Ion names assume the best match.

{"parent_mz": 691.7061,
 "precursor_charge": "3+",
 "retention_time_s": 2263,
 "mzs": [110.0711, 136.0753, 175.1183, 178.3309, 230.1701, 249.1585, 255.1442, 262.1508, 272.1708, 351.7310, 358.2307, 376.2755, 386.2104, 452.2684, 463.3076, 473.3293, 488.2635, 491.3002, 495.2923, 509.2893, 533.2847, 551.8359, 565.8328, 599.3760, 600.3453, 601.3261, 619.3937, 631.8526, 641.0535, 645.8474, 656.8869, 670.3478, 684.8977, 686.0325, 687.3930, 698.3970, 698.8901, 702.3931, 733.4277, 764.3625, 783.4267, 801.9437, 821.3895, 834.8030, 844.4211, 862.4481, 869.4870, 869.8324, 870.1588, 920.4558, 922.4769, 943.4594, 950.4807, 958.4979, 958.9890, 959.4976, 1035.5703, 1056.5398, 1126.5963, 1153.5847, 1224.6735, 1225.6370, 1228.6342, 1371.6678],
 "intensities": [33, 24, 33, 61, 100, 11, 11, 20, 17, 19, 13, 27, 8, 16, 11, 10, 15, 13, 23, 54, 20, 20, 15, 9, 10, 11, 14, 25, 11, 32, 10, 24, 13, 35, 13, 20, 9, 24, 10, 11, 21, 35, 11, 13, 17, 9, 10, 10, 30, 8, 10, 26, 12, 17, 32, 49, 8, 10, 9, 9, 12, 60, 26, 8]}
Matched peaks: 175.1183 -> y1 +R | 272.1708 -> y2 +P | 386.2104 -> y3 +N | 533.2847 -> y4 +F | 670.3478 -> y5 +H | 783.4267 -> y6 +L | 943.4594 -> y7 +C[Carbamidomethyl] | 1056.5398 -> y8 +L | 1371.6678 -> y11 +SNN | 351.7310 -> b2^2 +[TMT6plex]-K[TMT6plex]D | 452.2684 -> b4^2 +SN | 509.2893 -> b5^2 +N | 565.8328 -> b6^2 +L | 645.8474 -> b7^2 +C[Carbamidomethyl] | 702.3931 -> b8^2 +L | 255.1442 -> y2-NH3 | 686.0325 -> precursor-NH3^3 | 110.0711 -> Imm-H | 230.1701 -> whole tag
Hits:
#1 [TMT6plex]-K[TMT6plex]DSNNLC[Carbamidomethyl]LHFNPR [0.99]
Modified residues: a TMT 6/10/11-plex tag on the N-terminus, a TMT 6/10/11-plex tag on K1 and carbamidomethylation on C7
Theoretical neutral mass: 2072.0991 Da
Error: -1.3 ppm
Matched intensity: 39%
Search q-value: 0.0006
Species: Homo sapiens
Specificity: one end was not made by the enzyme

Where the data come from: Sample organism: Homo sapiens. Sample details: material: cultured cells. The protease here was trypsin. Acquisition details: instrument Orbitrap Fusion Lumos, fragmentation HCD.